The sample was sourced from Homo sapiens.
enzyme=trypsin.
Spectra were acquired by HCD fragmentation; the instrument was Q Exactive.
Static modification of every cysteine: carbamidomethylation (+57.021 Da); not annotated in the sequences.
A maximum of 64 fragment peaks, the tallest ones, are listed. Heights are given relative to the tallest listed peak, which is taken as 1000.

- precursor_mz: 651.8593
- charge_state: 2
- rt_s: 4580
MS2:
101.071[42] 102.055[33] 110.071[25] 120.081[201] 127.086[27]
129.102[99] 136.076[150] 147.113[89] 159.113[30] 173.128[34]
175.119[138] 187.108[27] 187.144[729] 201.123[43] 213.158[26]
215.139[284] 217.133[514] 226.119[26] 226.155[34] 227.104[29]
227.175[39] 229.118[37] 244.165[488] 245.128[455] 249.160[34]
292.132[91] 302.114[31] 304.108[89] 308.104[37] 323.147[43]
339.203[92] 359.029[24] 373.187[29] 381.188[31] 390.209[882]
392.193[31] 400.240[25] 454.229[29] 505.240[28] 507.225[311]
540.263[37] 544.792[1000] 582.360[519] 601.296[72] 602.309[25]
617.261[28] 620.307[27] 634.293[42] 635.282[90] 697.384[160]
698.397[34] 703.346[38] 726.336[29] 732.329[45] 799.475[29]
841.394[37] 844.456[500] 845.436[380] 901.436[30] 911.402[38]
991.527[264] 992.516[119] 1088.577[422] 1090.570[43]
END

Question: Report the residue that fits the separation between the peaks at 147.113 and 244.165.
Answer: The difference is 97.052, which corresponds to proline (P), residue mass 97.053.

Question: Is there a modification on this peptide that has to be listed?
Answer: None.

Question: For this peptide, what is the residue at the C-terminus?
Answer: That is lysine (K).

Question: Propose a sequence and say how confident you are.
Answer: TIPFFDPQIPK - very high

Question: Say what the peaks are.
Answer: y9 2+ 544.792, a2 187.144, y5 582.360, internal PF-CO 217.133, y7 844.456, y2 244.165, internal PF 245.128, y9 1088.577, internal PFFD 507.225, b2 215.139, y8 991.527, imm F 120.081, y6 697.384, y1-H2O 129.102, internal PQI 339.203, y1 147.113, imm Q 101.071, b6-H2O 703.346, y2-H2O 226.155, internal DPQI 454.229, internal PQ 226.119

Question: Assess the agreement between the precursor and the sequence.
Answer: +1.6 ppm, based on a calculated m/z of 651.8583.

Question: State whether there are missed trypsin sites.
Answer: None present.